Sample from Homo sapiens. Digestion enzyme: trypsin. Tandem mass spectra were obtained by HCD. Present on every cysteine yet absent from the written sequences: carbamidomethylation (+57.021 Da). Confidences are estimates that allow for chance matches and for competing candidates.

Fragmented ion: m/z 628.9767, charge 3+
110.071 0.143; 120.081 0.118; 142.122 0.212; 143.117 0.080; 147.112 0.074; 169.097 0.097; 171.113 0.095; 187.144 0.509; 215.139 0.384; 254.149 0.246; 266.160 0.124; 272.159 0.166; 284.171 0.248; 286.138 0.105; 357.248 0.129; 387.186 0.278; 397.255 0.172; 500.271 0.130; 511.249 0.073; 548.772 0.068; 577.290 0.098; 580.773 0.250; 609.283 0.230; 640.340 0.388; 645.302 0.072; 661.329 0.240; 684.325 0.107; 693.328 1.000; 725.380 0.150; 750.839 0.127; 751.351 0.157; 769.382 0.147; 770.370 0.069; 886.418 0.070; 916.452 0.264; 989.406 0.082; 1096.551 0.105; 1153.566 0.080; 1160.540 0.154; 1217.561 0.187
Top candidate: ITGLDPAGPM(ox)FEGADIHK
Probability: 99%
Runners-up: nothing close
Modified residues: oxidation on M10 | Elemental formula: C83H129N21O27S | Calculated mass: 1883.9087 Da | Precursor mass error: -0.3 ppm | Intensity explained: 87% | Cleavages seen: 13 of 17 | Protein: Endothelial lipase (LIPG, Q9Y5X9) | Position in protein: 189-206
Identified fragments: y1 147.112, y2 284.171, y3 397.255, y6 640.340, y7 769.382, y8 916.452, y10 1160.540, y10 2+ 580.773, y11 1217.561, y11 2+ 609.283, y13 2+ 693.328, y14 2+ 750.839, y17 2+ 886.418, b2 215.139, b3 272.159, b5 500.271, b8 725.380, y2-H2O 266.160, y10-CH4SO 2+ 548.772, y11-CH4SO 1153.566, y13-CH4SO 2+ 661.329, y13-H2O 2+ 684.325, b3-H2O 254.149, a2 187.144, internal-GL-CO 143.117, internal-PA 169.097, internal-GL 171.113, internal-GLD 286.138, internal-TGLD 387.186, H immonium 110.071, F immonium 120.081